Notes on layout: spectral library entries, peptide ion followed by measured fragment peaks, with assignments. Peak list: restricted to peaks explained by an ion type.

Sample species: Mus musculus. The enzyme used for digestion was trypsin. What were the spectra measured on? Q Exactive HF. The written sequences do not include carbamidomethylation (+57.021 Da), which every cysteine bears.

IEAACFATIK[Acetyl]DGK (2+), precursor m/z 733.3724
126.092 16 imm K(ac)-NH3
133.043 16 imm C(cam)
215.139 55 a2+
243.134 100 b2+
286.138 16 internal K[Acetyl]D
314.171 67 b3+
319.161 35 y3+
489.265 58 y4+
703.398 24 y6+
774.432 50 y7+
921.498 47 y8+
1081.539 40 y9+
1152.578 16 y10+
Match confidence: almost certain

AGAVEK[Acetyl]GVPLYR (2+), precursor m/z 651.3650
126.091 44 imm K(ac)-NH3
129.066 24 b2+
136.076 77 imm Y
175.118 38 y1+
200.103 66 b3+
548.317 100 y4+
704.409 86 y6+
874.518 27 y7+
1003.557 65 y8+
Match confidence: almost certain

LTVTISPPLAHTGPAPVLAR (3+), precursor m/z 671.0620
157.097 11 internal SP-CO
173.129 13 internal TV-CO
175.119 11 y1+
183.114 6 internal TV-H2O
185.092 8 internal SP
187.144 28 a2+
197.129 28 b2-H2O+
201.124 12 internal TV
215.139 20 b2+
284.160 16 internal TVT-H2O
296.196 18 b3-H2O+
302.171 11 internal TVT
308.197 6 internal PPL
379.233 11 internal PPLA
395.226 6 internal ISPP
397.243 19 b4-H2O+
415.256 8 b4+
500.786 6 y10-H2O++
555.359 6 y5+
641.371 6 y13-H2O++
650.381 14 y13++
689.904 9 y14-H2O++
698.906 100 y14++
723.449 11 y7+
733.419 11 y15-H2O++
733.911 5 y15-NH3++
742.424 40 y15++
780.475 27 y8+
849.487 6 y17++
849.992 10 y17++ iso1
881.520 26 y9+
1018.576 24 y10+
1089.614 13 y11+
1202.707 4 y12+
1299.751 15 y13+
1396.788 8 y14+
Match confidence: almost certain